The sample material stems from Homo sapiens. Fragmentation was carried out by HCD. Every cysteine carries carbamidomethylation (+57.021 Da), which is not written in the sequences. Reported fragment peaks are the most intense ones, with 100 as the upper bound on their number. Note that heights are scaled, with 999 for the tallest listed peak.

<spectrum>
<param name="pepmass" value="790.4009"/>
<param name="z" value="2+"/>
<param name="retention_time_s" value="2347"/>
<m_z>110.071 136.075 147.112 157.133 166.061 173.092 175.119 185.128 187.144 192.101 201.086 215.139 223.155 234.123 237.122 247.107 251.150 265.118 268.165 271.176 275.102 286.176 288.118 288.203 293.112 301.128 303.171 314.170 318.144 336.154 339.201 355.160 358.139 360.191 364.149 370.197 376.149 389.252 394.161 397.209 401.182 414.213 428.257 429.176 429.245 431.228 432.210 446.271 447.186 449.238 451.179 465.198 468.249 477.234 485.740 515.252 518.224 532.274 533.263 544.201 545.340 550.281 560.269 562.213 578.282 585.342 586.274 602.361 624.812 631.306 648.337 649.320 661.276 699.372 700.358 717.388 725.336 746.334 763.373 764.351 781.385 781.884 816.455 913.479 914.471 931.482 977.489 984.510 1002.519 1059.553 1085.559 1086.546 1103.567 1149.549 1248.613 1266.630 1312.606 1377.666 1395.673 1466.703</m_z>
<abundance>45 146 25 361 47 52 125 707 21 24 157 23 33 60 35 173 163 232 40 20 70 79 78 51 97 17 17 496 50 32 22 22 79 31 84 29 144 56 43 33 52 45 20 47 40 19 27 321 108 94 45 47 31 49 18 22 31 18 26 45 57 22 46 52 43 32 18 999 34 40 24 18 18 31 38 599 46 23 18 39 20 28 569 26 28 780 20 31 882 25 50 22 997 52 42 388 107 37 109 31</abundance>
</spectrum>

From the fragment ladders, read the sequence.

The precursor's neutral mass is 1578.787 Da, given m/z 790.4009 and charge 2+.

y ions, from the C-terminus, starting at water plus a proton (19.018):
y1 175.119: +156.101 = R
y2 288.203: +113.084 = L/I
y3 389.252: +101.049 = T
y4 446.271: +57.019 = G
y5 545.340: +99.069 = V
y6 602.361: +57.021 = G
y7 717.388: +115.027 = D
y8 816.455: +99.067 = V
y9 931.482: +115.027 = D
y10 1002.519: +71.037 = A
y11 1103.567: +101.048 = T
y12 1266.630: +163.063 = Y
y13 1395.673: +129.043 = E
y14 1466.703: +71.030 = A
The last y ion falls 113.09 short of MH+, which corresponds to L/I

Stepping through the b ions from the N-terminus, beginning from a proton (1.007):
b2 185.128: +184.121 = possibly A + L/I
b3 314.170: +129.042 = E
b4 477.234: +163.064 = Y
b5 578.282: +101.048 = T
b6 649.320: +71.038 = A
b7 764.351: +115.031 = D

The matched peptide is LAEYTADVDGVGTLR, calculated mass 1578.789 Da. The masses do not tell L from I, so that choice is not read from the ladders.

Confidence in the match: 0.99
Ion assignments: y6+ (602.361), y11+ (1103.567), y10+ (1002.519), y9+ (931.482), b2+ (185.128), y7+ (717.388), y8+ (816.455), b3+ (314.170), y12+ (1266.630), a2+ (157.133), y4+ (446.271), int(YT) (265.118), int(YT-H2O) (247.107), int(AE) (201.086), immonium Y (136.075), int(EYT-H2O) (376.149), y1+ (175.119), y13+ (1395.673), int(EY) (293.112), a4+ (449.238), int(AEY) (364.149), a3+ (286.176), int(TAD) (288.118), int(EY-H2O) (275.102), y5+ (545.340), y3+ (389.252), int(TA) (173.092), y2+ (288.203), int(YTA-H2O) (318.144), y11-H2O+ (1085.559), b4+ (477.234), int(AEYT) (465.198), b5-H2O+ (560.269), int(YTAD) (451.179), int(EYT) (394.161), b5+ (578.282), y12-H2O+ (1248.613), b6-H2O+ (631.306), y4-NH3+ (429.245), b7+ (764.351), y7-NH3+ (700.358), y13-H2O+ (1377.666), int(YT-CO) (237.122), y12-H2O++ (624.812), int(YTA) (336.154), y7-H2O+ (699.372), y10-H2O+ (984.510), y14+ (1466.703), parent-NH3++ (781.884), y9-H2O+ (913.479), int(TL) (215.139), b7-H2O+ (746.334), y11-NH3+ (1086.546), int(TL-CO) (187.144), y4-H2O+ (428.257), y2-NH3+ (271.176), b6+ (649.320)